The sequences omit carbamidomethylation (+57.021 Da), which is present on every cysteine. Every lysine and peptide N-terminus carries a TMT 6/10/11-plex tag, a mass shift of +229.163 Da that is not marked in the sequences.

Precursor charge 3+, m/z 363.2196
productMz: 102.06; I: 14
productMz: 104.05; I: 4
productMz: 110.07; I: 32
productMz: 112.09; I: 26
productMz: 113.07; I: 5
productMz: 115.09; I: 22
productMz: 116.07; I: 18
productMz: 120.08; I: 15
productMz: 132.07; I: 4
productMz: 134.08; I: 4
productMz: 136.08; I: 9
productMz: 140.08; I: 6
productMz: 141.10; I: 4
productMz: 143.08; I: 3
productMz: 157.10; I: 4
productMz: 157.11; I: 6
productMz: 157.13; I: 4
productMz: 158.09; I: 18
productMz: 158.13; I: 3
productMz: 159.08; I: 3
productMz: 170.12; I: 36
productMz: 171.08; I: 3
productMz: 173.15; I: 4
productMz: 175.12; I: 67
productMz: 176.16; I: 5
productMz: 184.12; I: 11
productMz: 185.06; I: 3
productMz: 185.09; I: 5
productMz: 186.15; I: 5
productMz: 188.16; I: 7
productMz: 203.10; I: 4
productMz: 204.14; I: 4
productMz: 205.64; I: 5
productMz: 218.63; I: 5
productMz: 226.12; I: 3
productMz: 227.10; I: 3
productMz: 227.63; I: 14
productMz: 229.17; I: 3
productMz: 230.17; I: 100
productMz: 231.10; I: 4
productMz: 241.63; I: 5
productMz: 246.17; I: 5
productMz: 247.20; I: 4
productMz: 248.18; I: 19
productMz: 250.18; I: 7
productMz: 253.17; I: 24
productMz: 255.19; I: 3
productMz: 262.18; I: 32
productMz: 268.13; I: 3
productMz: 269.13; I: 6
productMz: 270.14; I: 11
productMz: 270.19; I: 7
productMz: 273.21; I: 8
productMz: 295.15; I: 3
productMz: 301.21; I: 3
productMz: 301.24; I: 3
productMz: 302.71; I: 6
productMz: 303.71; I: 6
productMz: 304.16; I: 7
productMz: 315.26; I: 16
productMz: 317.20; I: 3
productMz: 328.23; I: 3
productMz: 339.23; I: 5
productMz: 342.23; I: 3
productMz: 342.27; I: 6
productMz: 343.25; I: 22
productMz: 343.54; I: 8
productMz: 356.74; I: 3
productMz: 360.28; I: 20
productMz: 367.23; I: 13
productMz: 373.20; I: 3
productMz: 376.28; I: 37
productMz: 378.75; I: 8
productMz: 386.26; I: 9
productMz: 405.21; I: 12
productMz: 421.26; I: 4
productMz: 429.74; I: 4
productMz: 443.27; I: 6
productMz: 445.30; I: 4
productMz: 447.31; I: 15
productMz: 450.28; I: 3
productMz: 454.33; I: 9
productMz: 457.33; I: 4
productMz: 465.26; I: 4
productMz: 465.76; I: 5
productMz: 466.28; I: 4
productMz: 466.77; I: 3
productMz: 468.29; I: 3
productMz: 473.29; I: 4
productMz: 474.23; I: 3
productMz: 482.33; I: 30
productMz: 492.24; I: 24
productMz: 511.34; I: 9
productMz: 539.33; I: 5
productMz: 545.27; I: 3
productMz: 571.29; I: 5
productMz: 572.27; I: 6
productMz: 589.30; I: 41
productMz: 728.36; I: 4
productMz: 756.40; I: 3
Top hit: LRPSTER
Chance of being right: 0.99
Mods: only the fixed ones; Mass error: +1.9 ppm; Matched intensity: 40%; Bonds covered: 6 of 6; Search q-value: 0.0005; From protein: All trans-polyprenyl-diphosphate synthase PDSS1 (Pdss1, Q33DR2); Residues: 388-394; Species: Mus musculus; Precursor neutral mass: 1086.637 Da
Fragment matches:
- y1 +R, 175.12
- y2 +E, 304.16
- y3 +T, 405.21
- y4 +S, 492.24
- y5 +P, 589.30
- y5(2+), 295.15
- y6(2+) +R, 373.20
- b1 +L, 343.25
- b2(2+) +R, 250.18
- b4(2+) +PS, 342.23
- y1-H2O, 157.11
- y1-NH3, 158.09
- y4-H2O, 474.23
- y5-H2O, 571.29
- y5-NH3, 572.27
- b2-NH3, 482.33
- a1, 315.26
- Imm-E, 102.06
- Imm-R-NH3, 112.09
- whole tag, 230.17

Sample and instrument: Species sampled: Mus musculus. Proteolytic enzyme: trypsin. Acquisition was done on Q Exactive HF.